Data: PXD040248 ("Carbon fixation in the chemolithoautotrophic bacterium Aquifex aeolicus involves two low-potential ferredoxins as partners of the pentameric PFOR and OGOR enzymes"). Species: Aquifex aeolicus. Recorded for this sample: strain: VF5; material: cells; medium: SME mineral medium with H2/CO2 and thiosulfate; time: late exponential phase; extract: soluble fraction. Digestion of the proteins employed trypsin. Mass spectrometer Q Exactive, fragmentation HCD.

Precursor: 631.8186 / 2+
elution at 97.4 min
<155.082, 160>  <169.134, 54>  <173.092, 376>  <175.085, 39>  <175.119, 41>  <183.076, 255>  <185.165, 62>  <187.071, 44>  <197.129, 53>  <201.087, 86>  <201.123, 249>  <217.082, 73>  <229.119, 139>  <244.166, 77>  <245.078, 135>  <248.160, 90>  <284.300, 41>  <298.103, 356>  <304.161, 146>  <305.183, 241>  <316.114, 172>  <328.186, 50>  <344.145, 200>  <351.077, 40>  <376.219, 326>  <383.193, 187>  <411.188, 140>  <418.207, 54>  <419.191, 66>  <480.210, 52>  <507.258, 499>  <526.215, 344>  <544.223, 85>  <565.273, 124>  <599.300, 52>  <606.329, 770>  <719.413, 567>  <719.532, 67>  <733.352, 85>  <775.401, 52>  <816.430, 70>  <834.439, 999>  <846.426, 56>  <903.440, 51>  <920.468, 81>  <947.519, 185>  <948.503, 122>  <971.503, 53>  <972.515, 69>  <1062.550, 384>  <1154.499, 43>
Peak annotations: 248.160 [y2 +TK]; 305.183 [y3 +G]; 376.219 [y4 +A]; 507.258 [y5 +M]; 606.329 [y6 +V]; 719.413 [y7 +I]; 834.439 [y8 +D]; 947.519 [y9 +L]; 1062.550 [y10 +D]; 201.087 [b2 +EA]; 316.114 [b3 +D]; 544.223 [b5 +LD]; 816.430 [y8-H2O]; 183.076 [b2-H2O]; 298.103 [b3-H2O]; 411.188 [b4-H2O]; 526.215 [b5-H2O]; 173.092 [a2]; 187.071 [int(AD)]; 201.123 [int(DL-CO)]; 229.119 [int(DL)]; 328.186 [int(DIV)]; 344.145 [int(DLD)]
First choice: EADLDIVMAGTK, very strong, 99%
Precursor mass error: +0.2 ppm; Intensity explained: 76%; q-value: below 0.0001; Protein match: Polyribonucleotide nucleotidyltransferase (pnp, O66593); Precursor neutral mass: 1261.623 Da